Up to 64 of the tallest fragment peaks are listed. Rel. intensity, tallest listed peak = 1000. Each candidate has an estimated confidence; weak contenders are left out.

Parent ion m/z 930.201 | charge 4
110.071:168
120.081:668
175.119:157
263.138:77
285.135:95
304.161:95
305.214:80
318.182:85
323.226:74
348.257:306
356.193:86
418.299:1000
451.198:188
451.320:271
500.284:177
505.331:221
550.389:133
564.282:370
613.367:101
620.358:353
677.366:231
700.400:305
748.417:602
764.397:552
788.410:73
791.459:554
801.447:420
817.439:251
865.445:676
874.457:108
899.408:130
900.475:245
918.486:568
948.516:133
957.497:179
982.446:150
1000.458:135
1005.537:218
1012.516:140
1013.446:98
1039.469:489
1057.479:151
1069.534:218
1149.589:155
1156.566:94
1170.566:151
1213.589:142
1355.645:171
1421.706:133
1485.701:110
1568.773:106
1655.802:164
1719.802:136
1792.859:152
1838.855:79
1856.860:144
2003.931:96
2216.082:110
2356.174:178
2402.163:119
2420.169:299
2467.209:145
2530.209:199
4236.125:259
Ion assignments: {"110.071": "imm. H", "120.081": "imm. F", "175.119": "y1+", "285.135": "int FH", "304.161": "y2+", "305.214": "whole tag", "318.182": "int GFL", "356.193": "int GLQG", "418.299": "b1+", "451.198": "y3+", "500.284": "y4-CH4SO+", "505.331": "b2+", "564.282": "y4+", "613.367": "y5-CH4SO+", "620.358": "b3+", "677.366": "y5+", "700.400": "y6-CH4SO+", "748.417": "b4+", "764.397": "y6+", "801.447": "y7-CH4SO+", "865.445": "y7+", "899.408": "b5+", "948.516": "y8-CH4SO+", "982.446": "b6-H2O+", "1000.458": "b6+", "1005.537": "y9-CH4SO+", "1012.516": "y8+", "1039.469": "b7-H2O+", "1057.479": "b7+", "1069.534": "y9+", "1149.589": "y11-CH4SO+", "1156.566": "y10+", "1170.566": "b8+", "1213.589": "y11+", "1355.645": "b10+", "1421.706": "y15-CH4SO+", "1485.701": "y15+", "1568.773": "y16-CH4SO+", "1655.802": "y17-CH4SO+", "1719.802": "y17+", "1792.859": "y18-CH4SO+", "1838.855": "y18-H2O+", "1856.860": "y18+", "2003.931": "y19+", "2216.082": "y21+", "2356.174": "y23-CH4SO+", "2402.163": "y23-H2O+", "2420.169": "y23+", "2530.209": "y24-H2O+"}
Peptide: [TMTpro]-LSDQC[Trioxidation]TGLQGFLVFHSFGGGTGSGFTSLLM[Oxidation]ER (0.90)
Mods: a TMTpro tag on the N-terminus, trioxidation on C5 and oxidation on M30
Molecular formula: C156[13C]7H250N40[15N]2O53S2
Monoisotopic mass: 3716.7775 Da
Bonds covered: 26 of 31
From protein: Tubulin alpha-4A chain (Tuba4a, Q5XIF6)
Position in protein: 125-156
Precursor neutral mass: 3716.775 Da
Order not fixed by the main ion series: L12-V13, S16-F17, G18-T21

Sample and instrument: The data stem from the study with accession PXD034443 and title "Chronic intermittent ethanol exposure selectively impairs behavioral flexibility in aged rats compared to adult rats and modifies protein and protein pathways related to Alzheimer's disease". Sample organism: Rattus norvegicus. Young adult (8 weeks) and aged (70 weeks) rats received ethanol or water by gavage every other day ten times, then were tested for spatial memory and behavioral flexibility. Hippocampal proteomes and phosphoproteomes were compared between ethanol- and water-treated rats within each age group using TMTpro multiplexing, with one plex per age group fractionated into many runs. The sample: material: hippocampus; time: young adult (8 weeks old at start); tmt mix: ethanol gavage and water gavage rats; fraction: 12. Digested with trypsin. Data acquired on Q Exactive HF.